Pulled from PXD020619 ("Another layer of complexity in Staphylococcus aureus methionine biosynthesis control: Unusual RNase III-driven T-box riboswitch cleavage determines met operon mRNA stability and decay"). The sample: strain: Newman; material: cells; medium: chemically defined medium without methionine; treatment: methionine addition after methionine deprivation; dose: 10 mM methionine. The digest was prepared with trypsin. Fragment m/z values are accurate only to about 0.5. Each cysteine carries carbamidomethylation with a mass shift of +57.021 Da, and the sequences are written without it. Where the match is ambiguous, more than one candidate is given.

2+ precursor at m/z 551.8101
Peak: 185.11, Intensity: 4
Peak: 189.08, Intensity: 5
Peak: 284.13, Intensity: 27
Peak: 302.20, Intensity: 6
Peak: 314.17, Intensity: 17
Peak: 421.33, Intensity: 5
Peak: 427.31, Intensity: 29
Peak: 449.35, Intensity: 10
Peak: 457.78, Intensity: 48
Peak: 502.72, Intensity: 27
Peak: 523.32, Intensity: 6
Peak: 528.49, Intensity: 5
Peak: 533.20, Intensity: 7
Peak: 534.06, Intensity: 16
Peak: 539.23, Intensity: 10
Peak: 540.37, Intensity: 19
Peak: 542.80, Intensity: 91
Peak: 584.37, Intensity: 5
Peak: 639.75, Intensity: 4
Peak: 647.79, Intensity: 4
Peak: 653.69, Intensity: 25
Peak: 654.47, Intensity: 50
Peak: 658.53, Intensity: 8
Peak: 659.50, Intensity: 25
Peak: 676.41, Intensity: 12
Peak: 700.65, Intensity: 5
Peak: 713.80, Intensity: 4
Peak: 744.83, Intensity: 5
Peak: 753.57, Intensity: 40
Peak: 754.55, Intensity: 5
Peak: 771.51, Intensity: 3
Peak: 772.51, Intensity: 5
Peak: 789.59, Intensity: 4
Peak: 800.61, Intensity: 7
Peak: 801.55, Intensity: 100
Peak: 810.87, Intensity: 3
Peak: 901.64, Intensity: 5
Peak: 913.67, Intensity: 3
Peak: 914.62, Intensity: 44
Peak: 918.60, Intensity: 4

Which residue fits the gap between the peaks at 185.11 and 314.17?
It works out to 129.06, which fits glutamate (E) (residue mass 129.04).

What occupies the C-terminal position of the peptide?
Arginine [R].

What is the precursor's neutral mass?
Neutral mass = 2 × (m/z − 1.00728) = 1101.606 Da.

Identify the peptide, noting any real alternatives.
STIFNLIER[Label:13C(6)15N(4)] - 99%

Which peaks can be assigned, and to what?
* 185.11 = y_1
* 189.08 = b_2
* 284.13 = b_3-18
* 302.20 = b_3
* 314.17 = y_2
* 421.33 = a_4
* 427.31 = y_3
* 449.35 = b_4
* 457.78 = y_7^2
* 523.32 = y_4-17
* 540.37 = y_4
* 542.80 = parent-18^2
* 654.47 = y_5
* 658.53 = b_6-18
* 659.50 = b_6-17
* 676.41 = b_6
* 771.51 = b_7-18
* 772.51 = b_7-17
* 789.59 = b_7
* 801.55 = y_6
* 901.64 = b_8-17
* 914.62 = y_7
* 918.60 = b_8